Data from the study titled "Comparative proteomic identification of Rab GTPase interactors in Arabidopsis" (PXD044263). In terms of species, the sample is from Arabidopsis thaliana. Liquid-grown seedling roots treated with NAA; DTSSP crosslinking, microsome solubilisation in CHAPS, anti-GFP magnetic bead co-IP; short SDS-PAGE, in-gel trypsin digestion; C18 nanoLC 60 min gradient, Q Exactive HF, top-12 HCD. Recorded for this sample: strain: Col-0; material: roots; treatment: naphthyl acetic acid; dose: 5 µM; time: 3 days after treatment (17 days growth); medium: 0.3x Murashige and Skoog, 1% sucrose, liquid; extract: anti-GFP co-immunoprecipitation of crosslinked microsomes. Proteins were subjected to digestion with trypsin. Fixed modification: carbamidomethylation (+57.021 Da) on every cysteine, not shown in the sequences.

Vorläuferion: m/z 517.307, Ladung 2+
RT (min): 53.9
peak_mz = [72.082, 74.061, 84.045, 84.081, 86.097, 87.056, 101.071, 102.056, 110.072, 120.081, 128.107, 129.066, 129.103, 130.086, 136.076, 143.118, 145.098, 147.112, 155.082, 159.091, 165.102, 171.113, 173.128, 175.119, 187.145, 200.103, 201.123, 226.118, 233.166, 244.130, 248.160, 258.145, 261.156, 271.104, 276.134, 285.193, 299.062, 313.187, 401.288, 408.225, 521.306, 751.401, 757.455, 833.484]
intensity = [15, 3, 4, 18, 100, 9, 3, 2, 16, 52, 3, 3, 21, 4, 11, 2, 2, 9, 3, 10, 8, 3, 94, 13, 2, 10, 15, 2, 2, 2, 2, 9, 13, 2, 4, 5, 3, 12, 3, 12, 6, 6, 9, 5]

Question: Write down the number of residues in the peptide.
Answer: 10 residues.

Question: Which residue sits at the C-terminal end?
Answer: Lysine, written K.

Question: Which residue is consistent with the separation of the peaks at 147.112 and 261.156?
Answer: The peaks are 114.044 apart, matching asparagine (N) with residue mass 114.043.

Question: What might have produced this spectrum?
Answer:
- SLGAAIIFNK (very strong)

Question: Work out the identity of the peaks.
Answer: 147.112 = y1, 261.156 = y2, 408.225 = y3, 521.306 = y4, 833.484 = y8, 201.123 = b2, 258.145 = b3, 129.103 = y1-H2O, 130.086 = y1-NH3, 244.130 = y2-NH3, 173.128 = a2, 101.071 = internal GA-CO, 129.066 = internal GA, 143.118 = internal LG-CO, 171.113 = internal LG, 200.103 = internal GAA, 313.187 = internal LGAA, 84.081 = Imm-K-NH3, 86.097 = Imm-L/I, 87.056 = Imm-N, 120.081 = Imm-F

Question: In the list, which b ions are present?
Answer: b2 and b3.